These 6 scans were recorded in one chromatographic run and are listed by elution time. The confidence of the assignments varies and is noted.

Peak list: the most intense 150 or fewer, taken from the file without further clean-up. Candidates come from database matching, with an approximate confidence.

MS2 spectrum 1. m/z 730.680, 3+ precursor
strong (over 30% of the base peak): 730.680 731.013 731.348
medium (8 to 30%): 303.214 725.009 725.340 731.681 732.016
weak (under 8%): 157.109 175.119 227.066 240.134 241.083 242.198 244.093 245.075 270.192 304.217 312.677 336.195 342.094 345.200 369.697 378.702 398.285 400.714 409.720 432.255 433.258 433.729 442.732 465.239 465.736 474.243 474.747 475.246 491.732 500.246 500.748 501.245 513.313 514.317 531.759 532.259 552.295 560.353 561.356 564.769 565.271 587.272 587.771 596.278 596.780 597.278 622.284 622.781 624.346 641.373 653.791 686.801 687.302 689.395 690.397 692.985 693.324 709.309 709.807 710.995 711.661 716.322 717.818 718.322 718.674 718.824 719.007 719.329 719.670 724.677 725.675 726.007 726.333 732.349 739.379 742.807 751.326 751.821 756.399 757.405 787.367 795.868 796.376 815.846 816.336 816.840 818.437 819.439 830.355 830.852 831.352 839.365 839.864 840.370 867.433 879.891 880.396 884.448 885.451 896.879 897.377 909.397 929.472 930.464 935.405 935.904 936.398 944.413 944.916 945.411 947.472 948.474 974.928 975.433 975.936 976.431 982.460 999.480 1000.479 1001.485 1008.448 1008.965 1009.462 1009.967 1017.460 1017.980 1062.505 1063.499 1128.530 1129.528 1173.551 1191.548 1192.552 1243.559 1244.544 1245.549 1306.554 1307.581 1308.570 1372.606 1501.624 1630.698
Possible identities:
* RLKDQDQDEDEEEKEKR 0.99
Peak annotations: y1 at 175.119, y2 at 303.214, y3 at 432.255, y4 at 560.353, y5 at 689.395, y5^2 at 345.200, y6 at 818.437, y6^2 at 409.720, y7 at 947.472, y7^2 at 474.243, y8 at 1062.505, y8^2 at 531.759, y9 at 1191.548, y9^2 at 596.278, y10 at 1306.554, y10^2 at 653.791, y11^2 at 717.818, y13^2 at 839.365, y14^2 at 896.879, y16^2 at 1017.460, b2 at 270.192, b3 at 398.285, b4 at 513.313, b5 at 641.373, b6 at 756.399, b6^2 at 378.702, b7 at 884.448, b7^2 at 442.732, b8 at 999.480, b8^2 at 500.246, b9 at 1128.530, b9^2 at 564.769, b10 at 1243.559, b10^2 at 622.284, b11 at 1372.606, b11^2 at 686.801, b12 at 1501.624, b12^2 at 751.326, b13 at 1630.698, b13^2 at 815.846, b14^2 at 879.891, b15^2 at 944.413, b16^2 at 1008.448, y1-H2O at 157.109, y5-H2O^2 at 336.195, y6-H2O^2 at 400.714, y7-H2O at 929.472, y7-NH3 at 930.464, y7-H2O^2 at 465.239, y9-H2O at 1173.551, y9-H2O^2 at 587.272, y11-NH3^2 at 709.309, y13-H2O^2 at 830.355, y13-NH3^2 at 830.852, y16-NH3^2 at 1008.965, b5-NH3 at 624.346, b5-NH3^2 at 312.677, b6-NH3 at 739.379, b6-H2O^2 at 369.697, b7-NH3 at 867.433, b7-H2O^2 at 433.729, b8-NH3 at 982.460, b8-NH3^2 at 491.732, b12-NH3^2 at 742.807, b15-H2O^2 at 935.405, a2 at 242.198, precursor-H2O^3 at 724.677, precursor-NH3^3 at 725.009, precursor^3 at 730.680, int(DE-H2O) at 227.066, int(DQ) at 244.093, int(DE) at 245.075, y2 iso1 at 304.217, y3 iso1 at 433.258, y7^2 iso1 at 474.747, y7^2 iso2 at 475.246, b8^2 iso1 at 500.748, b8^2 iso2 at 501.245, b4 iso1 at 514.317, y8^2 iso1 at 532.259, y4 iso1 at 561.356, y9-H2O^2 iso1 at 587.771, y9^2 iso1 at 596.780, y9^2 iso2 at 597.278, b10^2 iso1 at 622.781, b11^2 iso1 at 687.302, y5 iso1 at 690.397, y11-NH3^2 iso1 at 709.807, y11^2 iso1 at 718.322, y11^2 iso2 at 718.824, y11^2 iso3 at 719.329, precursor-NH3^3 iso1 at 725.340, precursor-NH3^3 iso2 at 725.675, precursor-NH3^3 iso3 at 726.007, precursor^3 iso1 at 731.013, precursor^3 iso2 at 731.348, precursor^3 iso3 at 731.681, b12^2 iso1 at 751.821, b6 iso1 at 757.405, y6 iso1 at 819.439, y13-NH3^2 iso1 at 831.352, y13^2 iso1 at 839.864, y13^2 iso2 at 840.370, b14^2 iso1 at 880.396, b7 iso1 at 885.451, y14^2 iso1 at 897.377, b15-H2O^2 iso1 at 935.904, b15-H2O^2 iso2 at 936.398, b15^2 iso1 at 944.916, b15^2 iso2 at 945.411, y7 iso1 at 948.474, b8 iso1 at 1000.479, b8 iso2 at 1001.485, y16-NH3^2 iso1 at 1009.462, y16-NH3^2 iso2 at 1009.967, y8 iso1 at 1063.499, b9 iso1 at 1129.528, y9 iso1 at 1192.552

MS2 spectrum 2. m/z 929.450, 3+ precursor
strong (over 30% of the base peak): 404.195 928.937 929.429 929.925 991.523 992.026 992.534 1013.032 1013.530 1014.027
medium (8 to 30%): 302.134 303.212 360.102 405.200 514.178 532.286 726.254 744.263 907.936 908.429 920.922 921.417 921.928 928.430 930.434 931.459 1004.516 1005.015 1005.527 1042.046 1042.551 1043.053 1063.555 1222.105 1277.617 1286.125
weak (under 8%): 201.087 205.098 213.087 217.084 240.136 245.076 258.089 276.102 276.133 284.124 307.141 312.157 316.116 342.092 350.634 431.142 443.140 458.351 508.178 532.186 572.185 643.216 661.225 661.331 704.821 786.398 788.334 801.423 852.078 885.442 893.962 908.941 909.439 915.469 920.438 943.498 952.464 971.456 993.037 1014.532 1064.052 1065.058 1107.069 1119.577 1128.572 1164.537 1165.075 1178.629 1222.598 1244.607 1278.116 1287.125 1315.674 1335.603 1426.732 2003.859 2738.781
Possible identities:
* TAEDDETPVDLNK[Carbamyl]HLYQIEKPC[Carbamidomethyl]K 0.90
Peak annotations: y2 at 307.141, y3 at 404.195, y4 at 532.286, y5 at 661.331, y9 at 1178.629, y10 at 1315.674, y16^2 at 1013.032, y17^2 at 1063.555, b3 at 302.134, b5 at 532.186, b6 at 661.225, y7-NH3 at 885.442, y16-NH3^2 at 1004.516, y18-NH3^2 at 1119.577, b3-H2O at 284.124, b5-H2O at 514.178, b6-H2O at 643.216, b7-H2O at 744.263, int(EDD-H2O) at 342.092, int(EDD) at 360.102, int(AEDD) at 431.142, y3 iso1 at 405.200, y16-NH3^2 iso1 at 1005.015, y16^2 iso1 at 1013.530, y16^2 iso2 at 1014.027, y16^2 iso3 at 1014.532, y17^2 iso1 at 1064.052

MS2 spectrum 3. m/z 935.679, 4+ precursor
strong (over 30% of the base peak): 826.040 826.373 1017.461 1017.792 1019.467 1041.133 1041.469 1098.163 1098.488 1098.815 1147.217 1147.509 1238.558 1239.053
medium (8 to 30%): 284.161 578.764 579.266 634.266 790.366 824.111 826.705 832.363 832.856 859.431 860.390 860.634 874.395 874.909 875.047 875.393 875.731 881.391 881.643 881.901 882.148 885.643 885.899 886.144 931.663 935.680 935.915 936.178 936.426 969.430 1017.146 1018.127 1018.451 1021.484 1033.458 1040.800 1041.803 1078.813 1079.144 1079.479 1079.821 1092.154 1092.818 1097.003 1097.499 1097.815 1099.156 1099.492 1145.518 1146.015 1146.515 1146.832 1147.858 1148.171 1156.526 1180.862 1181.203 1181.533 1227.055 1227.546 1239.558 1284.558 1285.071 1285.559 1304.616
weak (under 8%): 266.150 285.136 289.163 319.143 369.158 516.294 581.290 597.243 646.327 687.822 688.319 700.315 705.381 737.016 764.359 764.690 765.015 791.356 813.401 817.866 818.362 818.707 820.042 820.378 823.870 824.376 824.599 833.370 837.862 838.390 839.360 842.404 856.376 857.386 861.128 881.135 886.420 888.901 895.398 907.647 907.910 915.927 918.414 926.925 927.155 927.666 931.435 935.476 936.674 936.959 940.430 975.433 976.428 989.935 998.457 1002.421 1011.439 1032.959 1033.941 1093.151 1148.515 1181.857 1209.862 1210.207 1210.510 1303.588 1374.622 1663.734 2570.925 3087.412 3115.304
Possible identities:
* LSTFGNAGSSHLDYPKDSDLMEAFHC[Carbamidomethyl]NQTQVNR 0.99
Peak annotations: y2 at 289.163, y4 at 516.294, y7 at 859.431, y8 at 1019.467, y9 at 1156.526, y9^2 at 578.764, y10 at 1303.588, y11 at 1374.622, y11^2 at 687.822, y13^2 at 817.866, y14^2 at 874.395, y16^2 at 975.433, y17^2 at 1032.959, y18^2 at 1097.003, y19^2 at 1145.518, y20^2 at 1227.055, y20^3 at 818.362, y21^2 at 1284.558, y27^3 at 1040.800, y28^3 at 1078.813, y29^3 at 1097.815, y30^3 at 1146.832, y30^4 at 860.390, y31^4 at 885.643, b16^2 at 838.390, y7-NH3 at 842.404, y8-NH3 at 1002.421, b3-H2O at 284.161, precursor-NH3^4 at 931.435, precursor^4 at 935.680, y9^2 iso1 at 579.266, y11^2 iso1 at 688.319, y30^4 iso1 at 860.634, y31^4 iso1 at 885.899, y31^4 iso2 at 886.144, y17^2 iso1 at 1033.458, y27^3 iso1 at 1041.133, y27^3 iso2 at 1041.469, y27^3 iso3 at 1041.803, y28^3 iso1 at 1079.144, y28^3 iso2 at 1079.479, y28^3 iso3 at 1079.821, y18^2 iso1 at 1097.499, y19^2 iso1 at 1146.015, y19^2 iso2 at 1146.515, y21^2 iso1 at 1285.071

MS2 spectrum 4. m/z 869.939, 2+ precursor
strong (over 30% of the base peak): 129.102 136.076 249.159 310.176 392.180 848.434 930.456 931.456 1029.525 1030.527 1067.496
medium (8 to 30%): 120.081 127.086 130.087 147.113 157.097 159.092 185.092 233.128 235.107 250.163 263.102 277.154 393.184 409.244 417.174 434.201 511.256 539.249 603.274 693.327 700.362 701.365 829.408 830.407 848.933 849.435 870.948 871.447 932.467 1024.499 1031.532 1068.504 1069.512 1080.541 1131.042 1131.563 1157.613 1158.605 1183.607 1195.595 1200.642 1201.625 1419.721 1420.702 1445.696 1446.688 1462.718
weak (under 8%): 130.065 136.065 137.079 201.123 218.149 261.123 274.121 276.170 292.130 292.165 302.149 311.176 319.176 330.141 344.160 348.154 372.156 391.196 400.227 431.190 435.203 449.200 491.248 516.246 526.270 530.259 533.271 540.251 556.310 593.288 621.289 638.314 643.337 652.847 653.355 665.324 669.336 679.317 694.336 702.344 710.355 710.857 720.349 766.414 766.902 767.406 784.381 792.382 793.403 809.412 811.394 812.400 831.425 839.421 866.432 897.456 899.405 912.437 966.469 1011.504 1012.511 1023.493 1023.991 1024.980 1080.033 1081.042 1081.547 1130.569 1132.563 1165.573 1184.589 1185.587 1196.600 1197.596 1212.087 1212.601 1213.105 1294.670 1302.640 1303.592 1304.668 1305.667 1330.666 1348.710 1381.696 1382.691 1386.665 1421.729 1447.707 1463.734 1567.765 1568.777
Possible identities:
* YLDFK[Carbamyl]VTEGSFVYK 0.65
* [Carbamyl]-YLDFKVTEGSFVYK 0.35
Peak annotations (top candidate): y1 at 147.113, y2 at 310.176, y3 at 409.244, y4 at 556.310, y6 at 700.362, y7 at 829.408, y8 at 930.456, y9 at 1029.525, y12 at 1462.718, b2 at 277.154, b3 at 392.180, b4 at 539.249, b5 at 710.355, b6 at 809.412, y1-H2O at 129.102, y1-NH3 at 130.087, y2-H2O at 292.165, y7-H2O at 811.394, y8-H2O at 912.437, y9-H2O at 1011.504, y10-NH3 at 1183.607, y11-NH3 at 1330.666, y12-NH3 at 1445.696, b5-NH3 at 693.327, b8-H2O^2 at 511.256, a2 at 249.159, int(VT) at 201.123, int(SF) at 235.107, int(DF) at 263.102, int(GSF-H2O) at 274.121, int(GSF) at 292.130, int(FK[Carbamyl]) at 319.176, int(GSFV) at 391.196, int(DFK[Carbamyl]) at 434.201, int(DFK[Carbamyl]V) at 533.271, immonium F at 120.081, immonium Y at 136.076, immonium Y iso1 at 137.079, a2 iso1 at 250.163, y2 iso1 at 311.176, b3 iso1 at 393.184, int(DFK[Carbamyl]) iso1 at 435.203, b4 iso1 at 540.251, b5-NH3 iso1 at 694.336, y6 iso1 at 701.365, y7-H2O iso1 at 812.400, y7 iso1 at 830.407, y8 iso1 at 931.456, y8 iso2 at 932.467, y9 iso1 at 1030.527, y9 iso2 at 1031.532, y12-NH3 iso1 at 1446.688, y12 iso1 at 1463.734
Apparently also in the isolation window: SPYTLDSLYWSVKPASSSFGSEAK, 3+, precursor 869.76. Ions: b2 at 185.092, y2 at 218.149, b3 at 348.154, b4 at 449.200, y5 at 491.248, y6 at 638.314, y9 at 899.405, y11 at 1067.496, y12 at 1195.595, y13 at 1294.670, y14 at 1381.696, y15 at 1567.765

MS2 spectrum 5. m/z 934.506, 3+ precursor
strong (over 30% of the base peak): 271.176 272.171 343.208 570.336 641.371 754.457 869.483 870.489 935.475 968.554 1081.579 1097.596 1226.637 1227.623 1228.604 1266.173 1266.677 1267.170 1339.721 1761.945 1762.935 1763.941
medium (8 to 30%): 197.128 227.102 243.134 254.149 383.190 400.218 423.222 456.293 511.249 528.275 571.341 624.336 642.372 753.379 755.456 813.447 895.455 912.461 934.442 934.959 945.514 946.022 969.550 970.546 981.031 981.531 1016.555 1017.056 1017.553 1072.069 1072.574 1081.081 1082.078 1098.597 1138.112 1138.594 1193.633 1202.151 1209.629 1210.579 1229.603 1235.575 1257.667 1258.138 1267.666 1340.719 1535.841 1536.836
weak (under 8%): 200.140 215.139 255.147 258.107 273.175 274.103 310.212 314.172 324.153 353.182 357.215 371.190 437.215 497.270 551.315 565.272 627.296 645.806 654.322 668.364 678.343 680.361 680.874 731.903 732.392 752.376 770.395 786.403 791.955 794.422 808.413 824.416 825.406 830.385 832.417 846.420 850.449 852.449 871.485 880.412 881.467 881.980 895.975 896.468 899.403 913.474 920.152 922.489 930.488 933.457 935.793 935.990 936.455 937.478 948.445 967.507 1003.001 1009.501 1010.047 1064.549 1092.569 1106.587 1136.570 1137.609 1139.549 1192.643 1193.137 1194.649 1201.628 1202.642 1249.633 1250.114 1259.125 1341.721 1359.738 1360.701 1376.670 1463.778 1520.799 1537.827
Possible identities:
* [Carbamyl]-VKEQLEAAKPEPVIEEVDLANLAPR 0.99
Peak annotations: y2 at 272.171, y3 at 343.208, y4 at 456.293, y5 at 570.336, y7 at 754.457, y8 at 869.483, y9 at 968.554, y10 at 1097.596, y11 at 1226.637, y12 at 1339.721, y14 at 1535.841, y16 at 1761.945, y16^2 at 881.467, y17^2 at 945.514, y18^2 at 981.031, y19^2 at 1016.555, y23^2 at 1266.173, b2 at 271.176, b3 at 400.218, b4 at 528.275, b5 at 641.371, b6 at 770.395, b10 at 1137.609, b13^2 at 731.903, b19^2 at 1081.081, y2-NH3 at 255.147, y8-NH3 at 852.449, y22-H2O^2 at 1192.643, y23-NH3^2 at 1257.667, b2-NH3 at 254.149, b3-NH3 at 383.190, b4-NH3 at 511.249, b5-NH3 at 624.336, b6-NH3 at 753.379, b7-NH3 at 824.416, b8-NH3 at 895.455, b11-NH3 at 1249.633, b19-H2O^2 at 1072.069, int(PV) at 197.128, int(AK) at 200.140, int(LE-CO) at 215.139, int(PE) at 227.102, int(LE) at 243.134, int(EQ) at 258.107, int(PVI) at 310.212, int(LEA) at 314.172, int(PEP) at 324.153, int(EQL-H2O) at 353.182, int(EQL) at 371.190, int(PEPV) at 423.222, y2 iso1 at 273.175, y5 iso1 at 571.341, b5 iso1 at 642.372, y7 iso1 at 755.456, y8 iso1 at 870.489, y8 iso2 at 871.485, y17^2 iso1 at 946.022, y9 iso1 at 969.550, y9 iso2 at 970.546, y18^2 iso1 at 981.531, y19^2 iso1 at 1017.056, y19^2 iso2 at 1017.553, b19-H2O^2 iso1 at 1072.574, b19^2 iso1 at 1081.579, b19^2 iso2 at 1082.078, y10 iso1 at 1098.597, y22-H2O^2 iso1 at 1193.137, y22-H2O^2 iso2 at 1193.633, y23^2 iso1 at 1266.677, y23^2 iso2 at 1267.170, y23^2 iso3 at 1267.666, y12 iso1 at 1340.719, y12 iso2 at 1341.721, y14 iso1 at 1536.836, y14 iso2 at 1537.827, y16 iso1 at 1762.935, y16 iso2 at 1763.941

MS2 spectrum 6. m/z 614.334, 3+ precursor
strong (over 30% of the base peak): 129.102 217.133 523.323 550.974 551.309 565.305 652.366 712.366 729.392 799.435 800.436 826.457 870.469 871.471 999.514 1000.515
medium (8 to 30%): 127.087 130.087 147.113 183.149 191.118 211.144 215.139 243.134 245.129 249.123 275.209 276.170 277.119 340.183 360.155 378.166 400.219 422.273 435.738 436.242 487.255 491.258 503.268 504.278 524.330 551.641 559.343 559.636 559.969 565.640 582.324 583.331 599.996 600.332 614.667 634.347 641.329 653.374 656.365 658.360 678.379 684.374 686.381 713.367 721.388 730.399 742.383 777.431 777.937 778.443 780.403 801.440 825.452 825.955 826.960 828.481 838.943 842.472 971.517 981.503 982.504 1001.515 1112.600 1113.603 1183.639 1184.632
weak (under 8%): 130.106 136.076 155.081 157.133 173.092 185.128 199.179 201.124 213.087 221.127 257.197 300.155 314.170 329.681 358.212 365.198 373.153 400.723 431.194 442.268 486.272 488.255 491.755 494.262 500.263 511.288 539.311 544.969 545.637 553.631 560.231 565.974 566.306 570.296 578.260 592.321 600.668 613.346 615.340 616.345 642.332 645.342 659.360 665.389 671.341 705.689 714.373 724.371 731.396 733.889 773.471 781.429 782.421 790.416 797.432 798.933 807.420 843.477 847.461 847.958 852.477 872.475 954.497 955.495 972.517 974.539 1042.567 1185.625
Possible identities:
* [Carbamyl]-FPLEKALEAFETFKK 0.99
Peak annotations: y1 at 147.113, y2 at 275.209, y3 at 422.273, y4 at 523.323, y5 at 652.366, y6 at 799.435, y6^2 at 400.219, y7 at 870.469, y7^2 at 435.738, y8 at 999.514, y8^2 at 500.263, y9 at 1112.600, y10 at 1183.639, y10^2 at 592.321, y11^2 at 656.365, y13^2 at 777.431, y14^3 at 550.974, b5 at 658.360, b5^2 at 329.681, b6 at 729.392, b6^2 at 365.198, b7 at 842.472, b8 at 971.517, b8^2 at 486.272, b9 at 1042.567, y1-H2O at 129.102, y1-NH3 at 130.087, y2-H2O at 257.197, y5-H2O at 634.347, y6-H2O at 781.429, y6-NH3 at 782.421, y8-H2O at 981.503, y8-H2O^2 at 491.258, b5-NH3 at 641.329, b6-NH3 at 712.366, b7-NH3 at 825.452, b8-NH3 at 954.497, b14-H2O^2 at 838.943, int(AL-CO) at 157.133, int(PL-CO) at 183.149, int(AL) at 185.128, int(PL) at 211.144, int(LE-CO) at 215.139, int(TF-CO) at 221.127, int(LE) at 243.134, int(TF) at 249.123, int(FK) at 276.170, int(FE) at 277.119, int(ALE) at 314.170, int(PLE) at 340.183, int(FET-H2O) at 360.155, int(FET) at 378.166, int(LEKA) at 442.268, y1-H2O iso1 at 130.106, y6^2 iso1 at 400.723, y7^2 iso1 at 436.242, y8-H2O^2 iso1 at 491.755, y4 iso1 at 524.330, y14^3 iso1 at 551.309, y14^3 iso2 at 551.641, b5-NH3 iso1 at 642.332, y5 iso1 at 653.374, b5 iso1 at 659.360, b6-NH3 iso1 at 713.367, b6-NH3 iso2 at 714.373, b6 iso1 at 730.399, b6 iso2 at 731.396, y13^2 iso1 at 777.937, y13^2 iso2 at 778.443, y6 iso1 at 800.436, y6 iso2 at 801.440, b7 iso1 at 843.477, y7 iso1 at 871.471, y7 iso2 at 872.475, b8-NH3 iso1 at 955.495, b8 iso1 at 972.517, y8-H2O iso1 at 982.504, y8 iso1 at 1000.515, y8 iso2 at 1001.515, y9 iso1 at 1113.603, y10 iso1 at 1184.632, y10 iso2 at 1185.625

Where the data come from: Organism(s): Homo sapiens. For digestion, trypsin was used. Ion dissociation was performed by HCD.